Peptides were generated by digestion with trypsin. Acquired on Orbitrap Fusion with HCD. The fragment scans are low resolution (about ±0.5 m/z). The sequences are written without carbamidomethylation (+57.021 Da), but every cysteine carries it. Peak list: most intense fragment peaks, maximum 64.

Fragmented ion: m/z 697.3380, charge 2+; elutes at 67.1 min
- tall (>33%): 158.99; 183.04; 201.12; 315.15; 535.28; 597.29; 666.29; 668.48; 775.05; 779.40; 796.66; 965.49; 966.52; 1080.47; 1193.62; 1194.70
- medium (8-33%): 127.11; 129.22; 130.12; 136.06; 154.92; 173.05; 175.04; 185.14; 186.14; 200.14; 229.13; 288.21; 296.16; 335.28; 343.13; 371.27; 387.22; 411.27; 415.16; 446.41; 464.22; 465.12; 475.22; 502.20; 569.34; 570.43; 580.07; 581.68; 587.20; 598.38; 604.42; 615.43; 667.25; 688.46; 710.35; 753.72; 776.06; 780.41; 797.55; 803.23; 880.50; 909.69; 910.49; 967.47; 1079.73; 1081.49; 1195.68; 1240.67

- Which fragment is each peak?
  158.99,Imm-W
173.05,a2
183.04,b2-H2O
201.12,b2
296.16,b3-H2O
335.28,y3
411.27,b4-H2O
464.22,y4
535.28,y5
587.20,a5
597.29,b5-H2O or y10²⁺
615.43,b5
666.29,y6
667.25,y6 13C
688.46,precursor-H2O²⁺
710.35,b6-H2O
779.40,y7
780.41,y7 13C
965.49,y8
1080.47,y9
1081.49,y9 13C
1193.62,y10

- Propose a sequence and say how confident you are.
  EALDWLMAESTK, probability 0.99

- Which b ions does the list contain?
  b2 and b5.

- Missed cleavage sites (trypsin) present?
  The peptide contains none.

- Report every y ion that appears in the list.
  y3, y4, y5, y6, y7, y8, y9 and y10.